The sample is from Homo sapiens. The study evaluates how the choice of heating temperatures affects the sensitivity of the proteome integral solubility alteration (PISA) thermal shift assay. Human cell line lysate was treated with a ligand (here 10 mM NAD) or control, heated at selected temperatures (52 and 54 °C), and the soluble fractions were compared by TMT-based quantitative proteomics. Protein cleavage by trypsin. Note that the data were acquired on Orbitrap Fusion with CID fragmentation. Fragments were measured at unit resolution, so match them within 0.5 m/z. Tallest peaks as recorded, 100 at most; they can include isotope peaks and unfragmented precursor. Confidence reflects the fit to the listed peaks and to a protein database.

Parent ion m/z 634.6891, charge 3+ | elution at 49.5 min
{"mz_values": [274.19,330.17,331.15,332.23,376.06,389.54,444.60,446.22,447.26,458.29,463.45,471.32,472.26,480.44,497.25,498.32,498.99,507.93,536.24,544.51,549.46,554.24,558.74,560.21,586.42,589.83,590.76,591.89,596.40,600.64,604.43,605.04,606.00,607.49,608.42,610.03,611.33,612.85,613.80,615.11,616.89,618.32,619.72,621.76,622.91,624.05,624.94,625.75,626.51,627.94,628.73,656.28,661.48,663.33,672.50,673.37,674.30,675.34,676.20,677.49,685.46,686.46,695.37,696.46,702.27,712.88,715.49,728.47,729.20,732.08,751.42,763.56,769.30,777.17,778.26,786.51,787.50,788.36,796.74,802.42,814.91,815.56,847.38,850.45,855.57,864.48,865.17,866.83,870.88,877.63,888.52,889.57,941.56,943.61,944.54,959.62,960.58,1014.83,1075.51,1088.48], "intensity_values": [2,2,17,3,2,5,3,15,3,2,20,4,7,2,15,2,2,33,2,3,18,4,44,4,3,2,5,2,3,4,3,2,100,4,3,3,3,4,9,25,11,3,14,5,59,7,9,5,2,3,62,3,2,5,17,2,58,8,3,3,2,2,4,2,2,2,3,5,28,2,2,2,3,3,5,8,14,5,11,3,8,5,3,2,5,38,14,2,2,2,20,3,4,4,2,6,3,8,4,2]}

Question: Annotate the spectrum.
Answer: 274.19 is y2 +VR; 331.15 is y3 +G; 446.22 is y4 +D; 674.30 is y6 +DI; 787.50 is y7 +L; 888.52 is y8 +T; 959.62 is y9 +A; 497.25 is b3 +(+229.16)-PGL; 695.37 is b5 +PT; 943.61 is b7 +TF; 507.93 is b8++ +A; 558.74 is b9++ +T; 615.11 is b10++ +L; 672.50 is b11++ +D; 729.20 is b12++ +I; 814.91 is b14++ +DG; 864.48 is b15++ +V; 549.46 is b9-H2O++; 606.00 is b10-H2O++; 628.73 is parent-H2O+++; 447.26 is y4 isotope; 498.32 is b3 isotope; 675.34 is y6 isotope; 696.46 is b5 isotope; 889.57 is y8 isotope; 944.54 is b7 isotope; 960.58 is y9 isotope

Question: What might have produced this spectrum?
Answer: (+229.16)-PGLPTTFATLDIDGVR (99%)